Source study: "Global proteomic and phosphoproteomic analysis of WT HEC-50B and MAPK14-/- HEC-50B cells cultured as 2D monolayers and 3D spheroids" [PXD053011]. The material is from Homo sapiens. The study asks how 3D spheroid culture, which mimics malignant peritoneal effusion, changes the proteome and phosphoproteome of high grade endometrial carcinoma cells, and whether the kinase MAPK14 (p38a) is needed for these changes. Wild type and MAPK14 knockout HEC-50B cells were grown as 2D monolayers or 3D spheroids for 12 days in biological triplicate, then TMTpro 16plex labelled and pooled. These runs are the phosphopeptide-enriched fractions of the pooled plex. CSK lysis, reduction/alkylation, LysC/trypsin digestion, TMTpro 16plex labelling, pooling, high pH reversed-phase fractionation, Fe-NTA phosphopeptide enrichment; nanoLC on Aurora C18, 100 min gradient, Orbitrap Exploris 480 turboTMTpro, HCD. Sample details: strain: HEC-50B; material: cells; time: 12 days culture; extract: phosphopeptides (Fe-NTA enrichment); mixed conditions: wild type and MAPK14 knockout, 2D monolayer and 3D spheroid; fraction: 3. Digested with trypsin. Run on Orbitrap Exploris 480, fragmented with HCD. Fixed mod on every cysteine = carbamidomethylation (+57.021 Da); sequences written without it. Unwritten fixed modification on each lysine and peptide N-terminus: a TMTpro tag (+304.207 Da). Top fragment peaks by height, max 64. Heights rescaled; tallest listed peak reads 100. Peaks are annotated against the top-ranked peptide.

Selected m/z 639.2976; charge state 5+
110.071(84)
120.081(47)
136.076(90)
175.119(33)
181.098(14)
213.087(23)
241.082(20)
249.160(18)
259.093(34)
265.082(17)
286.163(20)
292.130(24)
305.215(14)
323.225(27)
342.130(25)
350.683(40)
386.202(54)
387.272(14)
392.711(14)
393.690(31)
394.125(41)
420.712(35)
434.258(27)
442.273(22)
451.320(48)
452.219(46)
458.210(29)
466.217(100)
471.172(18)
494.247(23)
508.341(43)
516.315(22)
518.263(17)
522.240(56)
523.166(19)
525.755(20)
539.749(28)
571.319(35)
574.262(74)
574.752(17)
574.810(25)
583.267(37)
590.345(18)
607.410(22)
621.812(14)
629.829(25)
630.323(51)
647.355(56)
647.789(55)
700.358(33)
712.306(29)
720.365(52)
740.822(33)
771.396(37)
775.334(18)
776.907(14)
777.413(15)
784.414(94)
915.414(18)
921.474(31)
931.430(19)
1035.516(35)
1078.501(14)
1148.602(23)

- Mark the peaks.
  imm H 110.07
imm F 120.08
imm Y 136.08
y(1)+ 175.12
int(EE-H2O) 241.08
int(EE) 259.09
b(2)++ 286.16
int(YQ) 292.13
cleaved tag 305.22
b(3)++ 350.68
b(4)++ 386.20
y(3)+ 387.27
y(6)++ 392.71
b(1)+ 434.26
b(5)++ 466.22
y(4)+ 516.32
y(8)++ 518.26
b(6)++ 539.75
b(2)+ 571.32
b(7)-H2O++ 574.26
b(7)++ 583.27
y(10)-H2O++ 629.83
y(5)-NH3+ 630.32
y(5)+ 647.36
b(8)++ 647.79
b(3)+ 700.36
b(9)++ 712.31
y(11)++ 720.37
b(10)++ 740.82
b(4)+ 771.40
y(12)++ 776.91
y(12)++ 13C 777.41
y(6)+ 784.41
y(7)+ 921.47
b(5)+ 931.43
y(8)+ 1035.52
b(6)+ 1078.50
y(9)+ 1148.60

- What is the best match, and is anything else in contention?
  EHEACFSEEGCLYQLNHHMEVLR [99%]

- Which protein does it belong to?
  Nesprin-2 (SYNE2, Q8WXH0), residues 978 to 1000.

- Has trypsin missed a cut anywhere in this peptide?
  No site was missed.